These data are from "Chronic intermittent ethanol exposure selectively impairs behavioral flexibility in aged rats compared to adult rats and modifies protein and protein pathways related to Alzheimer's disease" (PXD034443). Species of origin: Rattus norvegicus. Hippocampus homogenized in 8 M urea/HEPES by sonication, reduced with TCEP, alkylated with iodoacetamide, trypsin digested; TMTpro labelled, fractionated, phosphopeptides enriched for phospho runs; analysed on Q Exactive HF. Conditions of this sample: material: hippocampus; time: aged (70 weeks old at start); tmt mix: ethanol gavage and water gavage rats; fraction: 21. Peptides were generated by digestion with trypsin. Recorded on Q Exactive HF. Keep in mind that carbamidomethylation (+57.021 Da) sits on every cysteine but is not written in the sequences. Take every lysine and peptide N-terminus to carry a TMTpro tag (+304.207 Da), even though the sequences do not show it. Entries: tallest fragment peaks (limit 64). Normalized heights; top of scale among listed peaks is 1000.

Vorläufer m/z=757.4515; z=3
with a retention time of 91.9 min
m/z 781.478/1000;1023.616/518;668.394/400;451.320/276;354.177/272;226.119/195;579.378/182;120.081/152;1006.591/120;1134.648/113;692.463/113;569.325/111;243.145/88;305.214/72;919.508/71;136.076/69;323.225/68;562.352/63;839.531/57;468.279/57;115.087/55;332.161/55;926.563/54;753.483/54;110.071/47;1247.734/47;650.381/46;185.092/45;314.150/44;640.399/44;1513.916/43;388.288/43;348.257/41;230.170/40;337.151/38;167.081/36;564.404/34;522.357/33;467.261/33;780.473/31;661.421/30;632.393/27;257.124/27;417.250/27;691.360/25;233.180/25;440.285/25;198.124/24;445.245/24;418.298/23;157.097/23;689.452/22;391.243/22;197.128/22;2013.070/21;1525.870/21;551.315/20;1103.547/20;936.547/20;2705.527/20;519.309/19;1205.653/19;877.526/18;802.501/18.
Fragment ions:
y1 451.320
y2 579.378
y3 692.463
y4 839.531
y5 926.563
y6 1023.616
b1 468.279
b2 569.325
b3 668.394
b4 781.478
b6 1006.591
b7 1134.648
b8 1247.734
y2-NH3 562.352
b2-H2O 551.315
b3-H2O 650.381
a1 440.285
a3 640.399
a4 753.483
internal PS-CO 157.097
internal PS-H2O 167.081
internal PS 185.092
internal PQ-CO 198.124
internal PQ 226.119
internal QQ 257.124
internal PSF-H2O 314.150
internal PSF 332.161
internal PQQ 354.177
internal IPSF 445.245
internal LPQQ 467.261
Imm-F 120.081
Imm-Y 136.076
cleaved tag 305.214
Peptide matches:
1. YTVLPQQIPSFLQK, probability 99%
Chemical formula: C95[13C]14H174N20[15N]4O27; Mass error: -0.2 ppm; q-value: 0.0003; Precursor neutral mass: 2269.333 Da